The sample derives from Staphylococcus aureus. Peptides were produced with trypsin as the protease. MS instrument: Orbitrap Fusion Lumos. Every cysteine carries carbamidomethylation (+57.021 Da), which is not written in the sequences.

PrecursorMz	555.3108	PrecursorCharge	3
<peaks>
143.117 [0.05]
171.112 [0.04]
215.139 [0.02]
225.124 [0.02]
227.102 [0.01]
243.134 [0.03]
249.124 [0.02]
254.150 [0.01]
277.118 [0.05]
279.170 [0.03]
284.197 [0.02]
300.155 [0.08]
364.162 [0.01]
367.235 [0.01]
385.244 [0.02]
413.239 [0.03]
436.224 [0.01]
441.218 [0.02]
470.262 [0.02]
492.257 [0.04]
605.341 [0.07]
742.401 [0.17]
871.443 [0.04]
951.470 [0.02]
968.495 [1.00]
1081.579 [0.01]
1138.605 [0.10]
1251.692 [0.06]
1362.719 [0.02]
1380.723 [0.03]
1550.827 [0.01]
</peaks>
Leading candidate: LGIELGIPEHLVW[Dioxidation]R
Probability correct: 85%
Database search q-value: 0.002 | From protein: GMP synthase [glutamine-hydrolyzing] (guaA, P64296) | Protein positions: 375-388 | Protein's organism: Staphylococcus aureus | Neutral mass: 1662.911 Da
Explained peaks: {"492.257": "y3 +VW[Dioxidation]R", "605.341": "y4 +L", "742.401": "y5 +H", "871.443": "y6 +E", "436.224": "y6++", "968.495": "y7 +P", "1081.579": "y8 +I", "1138.605": "y9 +G", "1251.692": "y10 +L", "1380.723": "y11 +E", "1550.827": "y13 +GI", "171.112": "b2 +LG", "284.197": "b3 +I", "413.239": "b4 +E", "951.470": "y7-NH3", "1362.719": "y11-H2O", "143.117": "a2", "385.244": "a4", "215.139": "int. IE-CO", "225.124": "int. IE-H2O", "227.102": "int. PE", "243.134": "int. IE", "300.155": "int. GIE", "364.162": "int. PEH"}